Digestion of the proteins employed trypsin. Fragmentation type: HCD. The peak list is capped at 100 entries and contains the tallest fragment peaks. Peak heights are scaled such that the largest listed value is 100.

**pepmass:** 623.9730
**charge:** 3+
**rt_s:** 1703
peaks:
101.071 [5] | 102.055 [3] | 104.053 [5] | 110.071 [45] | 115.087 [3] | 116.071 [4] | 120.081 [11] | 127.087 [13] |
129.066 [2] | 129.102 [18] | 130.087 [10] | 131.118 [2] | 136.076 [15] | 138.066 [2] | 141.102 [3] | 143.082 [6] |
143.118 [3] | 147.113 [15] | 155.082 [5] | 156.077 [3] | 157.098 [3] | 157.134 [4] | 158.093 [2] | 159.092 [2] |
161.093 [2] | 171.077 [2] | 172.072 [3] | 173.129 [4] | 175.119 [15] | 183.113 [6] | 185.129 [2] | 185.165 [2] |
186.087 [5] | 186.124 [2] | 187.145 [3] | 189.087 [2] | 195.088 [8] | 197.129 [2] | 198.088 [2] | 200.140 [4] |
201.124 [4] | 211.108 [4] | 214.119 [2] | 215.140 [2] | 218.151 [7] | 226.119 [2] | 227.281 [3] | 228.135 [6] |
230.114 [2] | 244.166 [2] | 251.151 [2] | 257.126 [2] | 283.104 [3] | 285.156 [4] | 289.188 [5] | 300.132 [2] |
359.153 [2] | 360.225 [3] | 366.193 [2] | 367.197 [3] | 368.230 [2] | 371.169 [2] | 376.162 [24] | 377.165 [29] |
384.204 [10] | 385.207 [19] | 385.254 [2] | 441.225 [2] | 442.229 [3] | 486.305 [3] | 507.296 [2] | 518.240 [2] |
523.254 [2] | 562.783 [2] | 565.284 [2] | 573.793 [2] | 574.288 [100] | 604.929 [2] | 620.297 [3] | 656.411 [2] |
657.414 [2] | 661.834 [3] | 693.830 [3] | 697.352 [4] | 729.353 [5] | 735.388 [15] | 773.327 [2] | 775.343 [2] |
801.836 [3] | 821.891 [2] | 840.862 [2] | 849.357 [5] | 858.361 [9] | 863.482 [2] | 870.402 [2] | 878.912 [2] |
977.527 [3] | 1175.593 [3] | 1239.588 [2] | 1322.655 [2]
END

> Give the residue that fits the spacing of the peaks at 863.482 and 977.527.
The residue matching the gap of 114.045 is asparagine (N), residue mass 114.043.

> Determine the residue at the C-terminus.
K = lysine.

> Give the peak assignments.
{"129.102": "y1-H2O", "735.388": "y7", "147.113": "y1", "120.081": "F immonium", "130.087": "y1-NH3", "218.151": "y2", "228.135": "b2", "729.353": "y13++", "104.053": "M immonium", "101.071": "Q immonium", "289.188": "y3", "697.352": "y13-CH4SO++", "201.124": "y2-NH3", "285.156": "b3", "200.140": "a2", "211.108": "b2-NH3", "693.830": "y12++", "661.834": "y12-CH4SO++", "620.297": "y11++", "977.527": "y9", "1175.593": "y11-CH4SO", "360.225": "y4", "300.132": "int NGQ", "257.126": "int GQA", "507.296": "y5", "821.891": "y15++", "1239.588": "y11", "870.402": "y16-NH3++", "214.119": "int AAA", "518.240": "int PMFAA", "1322.655": "y12-CH4SO", "371.169": "int NGQA", "878.912": "y16++", "863.482": "y8", "562.783": "y10++"}

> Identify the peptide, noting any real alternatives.
INGQAFDM(ox)NKPMFAAAK (confidence 0.99)

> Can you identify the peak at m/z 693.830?
Ion: y12++. m/z: 693.830. Corresponds to the last 12 residues (FDMNKPMFAAAK), charge 2+.

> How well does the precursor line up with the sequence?
Theory gives m/z 623.9711; the error is then +3.1 ppm.